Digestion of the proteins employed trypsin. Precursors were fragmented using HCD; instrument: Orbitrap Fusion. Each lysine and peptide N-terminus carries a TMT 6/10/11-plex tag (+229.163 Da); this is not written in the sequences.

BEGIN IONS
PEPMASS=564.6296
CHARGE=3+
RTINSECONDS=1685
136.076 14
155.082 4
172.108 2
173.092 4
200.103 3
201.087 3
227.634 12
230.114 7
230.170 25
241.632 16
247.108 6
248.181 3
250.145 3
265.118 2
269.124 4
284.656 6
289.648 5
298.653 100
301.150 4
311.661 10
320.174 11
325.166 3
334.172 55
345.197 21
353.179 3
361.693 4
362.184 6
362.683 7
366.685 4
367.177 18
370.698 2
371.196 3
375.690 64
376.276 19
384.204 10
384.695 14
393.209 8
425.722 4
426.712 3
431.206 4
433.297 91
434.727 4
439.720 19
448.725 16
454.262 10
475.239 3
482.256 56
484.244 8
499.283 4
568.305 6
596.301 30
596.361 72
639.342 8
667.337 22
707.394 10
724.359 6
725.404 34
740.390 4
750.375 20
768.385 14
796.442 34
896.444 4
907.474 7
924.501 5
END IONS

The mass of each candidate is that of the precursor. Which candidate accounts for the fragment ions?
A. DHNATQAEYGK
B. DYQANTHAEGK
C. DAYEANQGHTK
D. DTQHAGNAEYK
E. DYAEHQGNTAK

DHNATQAEYGK, labeled A.

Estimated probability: 99%
Peak annotations: b(3) 2+ = 298.653, y(2) = 433.297, y(3) = 596.361, b(5)-H2O 2+ = 375.690, b(2) = 482.256, b(4) 2+ = 334.172, y(4) = 725.404, y(5) = 796.442, b(3) = 596.301, whole tag = 230.170, b(4) = 667.337, b(1) = 345.197, b(5)-H2O = 750.375, y(1) = 376.276, b(6)-H2O 2+ = 439.720, b(6) 2+ = 448.725, b(2) 2+ = 241.632, immonium Y = 136.076, b(5) = 768.385, b(5) 2+ = 384.695, a(2) = 454.262, y(4)-H2O = 707.394, a(4) = 639.342, b(7) 2+ = 484.244, y(6)-NH3 = 907.474, int. TQ = 230.114, a(3) = 568.305, y(6) = 924.501, b(3)-H2O 2+ = 289.648, b(6) = 896.444, a(5) = 740.390, int. AT-H2O = 155.082, int. AT = 173.092, int. ATQ = 301.150, b(4)-H2O 2+ = 325.166, int. AE = 201.087, int. QA = 200.103, b(7)-H2O 2+ = 475.239, int. QA-CO = 172.108